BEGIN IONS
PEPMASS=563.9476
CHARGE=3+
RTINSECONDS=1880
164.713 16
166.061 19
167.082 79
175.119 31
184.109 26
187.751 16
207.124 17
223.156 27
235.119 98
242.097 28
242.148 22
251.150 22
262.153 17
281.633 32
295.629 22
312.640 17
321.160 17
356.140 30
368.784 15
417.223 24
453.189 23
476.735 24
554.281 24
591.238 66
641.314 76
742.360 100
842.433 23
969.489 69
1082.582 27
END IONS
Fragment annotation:
| m/z | ion |
|---|---|
| 175.119 | y1 +R |
| 417.223 | y3 +QN |
| 554.281 | y4 +H |
| 641.314 | y5 +S |
| 321.160 | y5^2 |
| 742.360 | y6 +T |
| 969.489 | y8 +QV |
| 1082.582 | y9 +I |
| 476.735 | y8-NH3^2 |
| 242.097 | b2-H2O |
| 356.140 | b3-H2O |
| 453.189 | b4-H2O |
| 591.238 | b5-NH3 |
| 295.629 | b5-H2O^2 |
| 207.124 | internal PH-CO |
| 223.156 | internal HI-CO |
| 235.119 | internal PH |
| 251.150 | internal HI |
Top candidate: QMNPHIQVTSHQNR (99%)
Mods: none | Elemental formula: C69H112N26O22S | Calculated mass: 1688.8165 Da | Matched intensity: 72% | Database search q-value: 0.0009

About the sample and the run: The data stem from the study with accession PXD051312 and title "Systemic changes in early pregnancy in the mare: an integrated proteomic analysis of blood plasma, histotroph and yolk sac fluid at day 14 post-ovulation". The sample originates from Equus caballus. Digest: trypsin. Fragmented by HCD.